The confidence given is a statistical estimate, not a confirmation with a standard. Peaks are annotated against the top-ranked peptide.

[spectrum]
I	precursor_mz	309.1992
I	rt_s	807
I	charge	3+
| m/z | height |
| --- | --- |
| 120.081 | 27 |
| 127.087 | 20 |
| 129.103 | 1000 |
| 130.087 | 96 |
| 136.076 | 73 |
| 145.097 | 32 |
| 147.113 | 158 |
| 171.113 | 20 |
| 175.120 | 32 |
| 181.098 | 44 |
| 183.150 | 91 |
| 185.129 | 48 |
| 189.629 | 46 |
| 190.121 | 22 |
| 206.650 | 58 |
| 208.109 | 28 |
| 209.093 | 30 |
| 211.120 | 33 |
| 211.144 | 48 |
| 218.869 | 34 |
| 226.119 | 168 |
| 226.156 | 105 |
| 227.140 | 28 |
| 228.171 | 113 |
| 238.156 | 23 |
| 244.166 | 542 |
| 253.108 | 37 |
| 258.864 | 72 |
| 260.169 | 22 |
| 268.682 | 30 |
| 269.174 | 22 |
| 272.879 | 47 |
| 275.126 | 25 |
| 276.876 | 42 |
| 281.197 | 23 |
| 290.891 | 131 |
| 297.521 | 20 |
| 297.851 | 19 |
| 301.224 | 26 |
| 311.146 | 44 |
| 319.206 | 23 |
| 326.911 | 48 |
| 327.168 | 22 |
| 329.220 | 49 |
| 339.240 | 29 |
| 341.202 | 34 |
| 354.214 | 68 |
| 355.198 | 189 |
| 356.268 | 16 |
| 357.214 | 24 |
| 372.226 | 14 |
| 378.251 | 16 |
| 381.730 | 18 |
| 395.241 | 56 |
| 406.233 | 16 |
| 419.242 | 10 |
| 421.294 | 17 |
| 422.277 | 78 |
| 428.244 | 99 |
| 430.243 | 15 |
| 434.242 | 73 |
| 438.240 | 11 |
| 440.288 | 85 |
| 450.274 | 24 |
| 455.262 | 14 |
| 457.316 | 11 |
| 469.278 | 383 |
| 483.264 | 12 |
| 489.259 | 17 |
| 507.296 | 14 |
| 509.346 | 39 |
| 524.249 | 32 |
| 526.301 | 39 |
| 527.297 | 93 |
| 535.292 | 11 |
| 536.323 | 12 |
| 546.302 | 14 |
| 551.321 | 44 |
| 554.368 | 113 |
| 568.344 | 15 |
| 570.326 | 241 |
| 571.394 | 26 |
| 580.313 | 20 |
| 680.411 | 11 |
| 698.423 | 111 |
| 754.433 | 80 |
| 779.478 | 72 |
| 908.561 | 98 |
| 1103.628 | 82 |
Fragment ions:
147.113: y1
244.166: y2
372.226: y3
469.278: y4
570.326: y5
698.423: y6
228.171: b2
356.268: b3
457.316: b4
554.368: b5
779.478: b7
129.103: y1-H2O
130.087: y1-NH3
226.156: y2-H2O
227.140: y2-NH3
354.214: y3-H2O
355.198: y3-NH3
680.411: y6-H2O
341.202: y6-NH3²⁺
211.144: b2-NH3
339.240: b3-NH3
440.288: b4-NH3
268.682: b5-H2O²⁺
269.174: b5-NH3²⁺
381.730: b7-NH3²⁺
327.168: internal TPQ
329.220: internal VKT
455.262: internal KTPQ
Best candidate: KVKTPQPK
Certainty: 99%
PTMs: none; Chemical formula: C42H76N12O11; Calculated monoisotopic mass: 924.5757 Da; Mass error: +0.1 ppm; Cleavages seen: 6 of 7; Source protein: Histone H1.3 (H1-3, P16402); Location: 177-184; Taxon: Homo sapiens; Neutral mass: 924.576 Da; Residues whose order the peaks leave open: K1-V2

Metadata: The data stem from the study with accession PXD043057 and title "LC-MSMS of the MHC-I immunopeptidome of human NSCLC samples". Species: Homo sapiens. Sample conditions: material: lung tumor tissue; clinical group: non-small cell lung carcinoma; extract: MHC class I immunoprecipitation (W6/32), eluted peptides. The experiment did not involve protease digestion of the sample. Acquisition was done on orbitrap.